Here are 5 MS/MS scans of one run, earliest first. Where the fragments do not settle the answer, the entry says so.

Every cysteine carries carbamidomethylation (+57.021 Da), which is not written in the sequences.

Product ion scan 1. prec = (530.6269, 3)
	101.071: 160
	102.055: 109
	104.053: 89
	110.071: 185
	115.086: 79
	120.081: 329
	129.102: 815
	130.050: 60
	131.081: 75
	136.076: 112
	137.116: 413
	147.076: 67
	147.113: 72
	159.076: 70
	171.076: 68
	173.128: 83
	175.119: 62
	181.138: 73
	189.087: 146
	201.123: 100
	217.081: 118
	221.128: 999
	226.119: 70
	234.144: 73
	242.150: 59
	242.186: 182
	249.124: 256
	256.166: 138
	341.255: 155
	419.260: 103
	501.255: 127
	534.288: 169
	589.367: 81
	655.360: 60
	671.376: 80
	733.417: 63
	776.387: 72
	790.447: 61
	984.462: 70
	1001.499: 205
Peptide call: TFIKVPQNQN(deam)GKSK (98%)
Monoisotopic mass: 1588.8573 Da; Intensity explained: 64%; Protein: Nucleolin (NCL, P19338); Precursor neutral mass: 1588.859 Da
Annotated peaks: a2 = 221.128; y1-H2O = 129.102; immonium F = 120.081; b2 = 249.124; y9 = 1001.499; int IK = 242.186; y5 = 534.288; immonium Q = 101.071; int IKV = 341.255; y9²⁺ = 501.255; y4 = 419.260; b5 = 589.367; y12²⁺ = 671.376; y2 = 234.144; y7 = 776.387; y1 = 147.113; int PQ = 226.119; y9-NH3 = 984.462

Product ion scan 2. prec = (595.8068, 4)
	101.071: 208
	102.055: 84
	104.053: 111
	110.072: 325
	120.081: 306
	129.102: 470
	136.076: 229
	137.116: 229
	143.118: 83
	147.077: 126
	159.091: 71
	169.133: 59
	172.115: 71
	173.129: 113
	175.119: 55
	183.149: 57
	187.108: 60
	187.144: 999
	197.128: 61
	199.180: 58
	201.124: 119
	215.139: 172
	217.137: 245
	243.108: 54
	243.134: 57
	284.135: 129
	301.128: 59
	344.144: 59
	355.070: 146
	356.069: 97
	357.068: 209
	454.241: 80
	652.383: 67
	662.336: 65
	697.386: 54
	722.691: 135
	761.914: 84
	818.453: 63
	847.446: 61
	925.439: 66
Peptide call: TIDDLEEKLAQAKEENVGLHQ (90%)
Monoisotopic mass: 2379.1918 Da; Intensity explained: 44%; Protein: Tropomyosin alpha-4 chain (TPM4, P67936); Precursor neutral mass: 2379.198 Da
Annotated peaks: a2 = 187.144; immonium H = 110.072; immonium Q = 101.071; b2 = 215.139; y19³⁺ = 722.691; y2 = 284.135; y1 = 147.077; immonium E = 102.055; y4 = 454.241; y8 = 925.439; y12²⁺ = 662.336; y15²⁺ = 847.446; b2-H2O = 197.128; int IDD = 344.144

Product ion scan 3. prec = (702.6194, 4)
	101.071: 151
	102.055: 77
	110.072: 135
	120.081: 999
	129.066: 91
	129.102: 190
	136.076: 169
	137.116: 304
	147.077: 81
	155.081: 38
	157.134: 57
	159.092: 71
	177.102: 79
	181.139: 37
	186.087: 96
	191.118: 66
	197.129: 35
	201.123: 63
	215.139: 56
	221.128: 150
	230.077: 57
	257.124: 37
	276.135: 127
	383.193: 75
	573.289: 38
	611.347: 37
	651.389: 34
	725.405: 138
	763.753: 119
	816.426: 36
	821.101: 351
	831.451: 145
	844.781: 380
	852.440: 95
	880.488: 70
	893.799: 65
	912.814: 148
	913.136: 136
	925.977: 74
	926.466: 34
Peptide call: AGFAGDDAPRAVFPSIVGRPRHQGVMV (60%)
Precursor neutral mass: 2806.448 Da
Annotated peaks: immonium F = 120.081; y24³⁺ = 844.781; y23³⁺ = 821.101; a2 = 101.071; y26³⁺ = 912.814; y15-H2O²⁺ = 831.451; y20³⁺ = 725.405; immonium H = 110.072; b3 = 276.135; y21³⁺ = 763.753; int QG = 186.087; b2 = 129.066; y25³⁺ = 893.799; int SI = 201.123

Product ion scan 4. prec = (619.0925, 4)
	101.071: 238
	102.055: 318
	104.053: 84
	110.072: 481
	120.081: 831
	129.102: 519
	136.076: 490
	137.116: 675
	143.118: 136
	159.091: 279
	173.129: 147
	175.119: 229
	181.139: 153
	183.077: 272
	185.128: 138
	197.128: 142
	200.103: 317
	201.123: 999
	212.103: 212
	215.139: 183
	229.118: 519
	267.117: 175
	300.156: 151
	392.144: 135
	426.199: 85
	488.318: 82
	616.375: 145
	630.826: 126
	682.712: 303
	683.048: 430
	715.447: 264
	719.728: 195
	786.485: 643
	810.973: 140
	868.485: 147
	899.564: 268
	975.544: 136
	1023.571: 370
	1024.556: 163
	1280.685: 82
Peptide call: VEAQPNVDKLVEDHLAVQSLIR (99%)
Monoisotopic mass: 2472.3336 Da; Intensity explained: 58%; Protein: 2-oxoglutarate dehydrogenase complex component E1 (OGDH, Q02218); Precursor neutral mass: 2472.341 Da
Annotated peaks: a2 = 201.123; y7 = 786.485; b2 = 229.118; immonium H = 110.072; y18³⁺ M+1 = 683.048; y18²⁺ = 1023.571; immonium E = 102.055; int AQ = 200.103; y18³⁺ = 682.712; y8 = 899.564; y6 = 715.447; immonium Q = 101.071; y1 = 175.119; int PN = 212.103; b3 = 300.156; y15²⁺ = 868.485; y5 = 616.375; y14²⁺ = 810.973; int LA = 185.128; int EAQP = 426.199; y11 = 1280.685; y4 = 488.318

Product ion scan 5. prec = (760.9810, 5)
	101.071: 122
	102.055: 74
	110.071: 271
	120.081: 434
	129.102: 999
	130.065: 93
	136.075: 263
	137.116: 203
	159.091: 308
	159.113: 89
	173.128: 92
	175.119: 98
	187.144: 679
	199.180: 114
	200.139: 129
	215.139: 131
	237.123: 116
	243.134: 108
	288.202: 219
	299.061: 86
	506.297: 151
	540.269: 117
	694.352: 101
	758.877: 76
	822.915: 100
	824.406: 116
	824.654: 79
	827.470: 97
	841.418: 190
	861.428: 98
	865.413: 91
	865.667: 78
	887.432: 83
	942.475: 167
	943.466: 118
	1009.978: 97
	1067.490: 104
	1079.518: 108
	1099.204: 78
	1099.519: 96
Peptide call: TLKYPIEHGIITNWDDMEKIWHHTFYNELR with an M+1 precursor (85%)
Monoisotopic mass: 3798.8617 Da; Intensity explained: 57%; Precursor neutral mass: 3799.869 Da (M+1 peak)
Annotated peaks: a2 = 187.144; immonium F = 120.081; immonium W = 159.091; immonium H = 110.071; immonium Y = 136.075; y2 = 288.202; y6 = 841.418; y7 = 942.475; b4 = 506.297; b2 = 215.139; y14-H2O²⁺ = 943.466; y8²⁺ = 540.269; y8 = 1079.518; int IE = 243.134; y16²⁺ = 1067.490; y5 = 694.352; y1 = 175.119; y15²⁺ = 1009.978; b7-H2O = 827.470; immonium E = 102.055

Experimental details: The sample was taken from Homo sapiens. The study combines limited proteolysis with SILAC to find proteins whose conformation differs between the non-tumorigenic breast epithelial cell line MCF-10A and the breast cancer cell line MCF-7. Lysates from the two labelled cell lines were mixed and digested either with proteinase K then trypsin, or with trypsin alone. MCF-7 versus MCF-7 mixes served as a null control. Recorded for this sample: strain: MCF-7; material: cell lysate; method: SILAC, Q Exactive; silac pair: MCF-7 vs MCF-7 control. Precursor fragmentation: HCD.